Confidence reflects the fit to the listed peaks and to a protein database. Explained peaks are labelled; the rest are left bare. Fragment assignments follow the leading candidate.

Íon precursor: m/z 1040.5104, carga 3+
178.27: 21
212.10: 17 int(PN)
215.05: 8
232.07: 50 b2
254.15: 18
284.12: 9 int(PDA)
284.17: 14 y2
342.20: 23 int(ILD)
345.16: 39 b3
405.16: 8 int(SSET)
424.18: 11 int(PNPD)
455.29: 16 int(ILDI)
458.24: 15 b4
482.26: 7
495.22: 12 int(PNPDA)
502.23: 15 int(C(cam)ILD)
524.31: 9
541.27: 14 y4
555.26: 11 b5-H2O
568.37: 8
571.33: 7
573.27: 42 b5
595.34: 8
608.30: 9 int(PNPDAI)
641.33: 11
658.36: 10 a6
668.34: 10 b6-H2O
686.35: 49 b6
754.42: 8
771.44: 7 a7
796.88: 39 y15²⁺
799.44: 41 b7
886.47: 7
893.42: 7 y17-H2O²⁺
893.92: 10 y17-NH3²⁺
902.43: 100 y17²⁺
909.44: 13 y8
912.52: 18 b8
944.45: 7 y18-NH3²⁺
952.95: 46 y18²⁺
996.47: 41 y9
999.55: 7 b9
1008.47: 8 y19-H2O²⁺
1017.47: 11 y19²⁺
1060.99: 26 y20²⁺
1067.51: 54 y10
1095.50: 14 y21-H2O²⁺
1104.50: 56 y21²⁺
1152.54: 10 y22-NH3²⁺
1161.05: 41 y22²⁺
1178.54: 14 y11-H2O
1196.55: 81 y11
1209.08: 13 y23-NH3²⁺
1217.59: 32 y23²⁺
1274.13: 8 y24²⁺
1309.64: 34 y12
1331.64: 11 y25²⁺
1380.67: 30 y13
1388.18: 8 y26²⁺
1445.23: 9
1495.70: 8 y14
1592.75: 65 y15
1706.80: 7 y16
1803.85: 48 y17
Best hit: AC(cam)ILDILLSSETPNPDAIEASN(-nh3)GTIQEHK (confidence 0.70)

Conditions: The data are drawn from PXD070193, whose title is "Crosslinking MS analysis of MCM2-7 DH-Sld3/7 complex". Origin (species): Saccharomyces cerevisiae. Proteins were digested with trypsin. The instrument used was Orbitrap Fusion Lumos.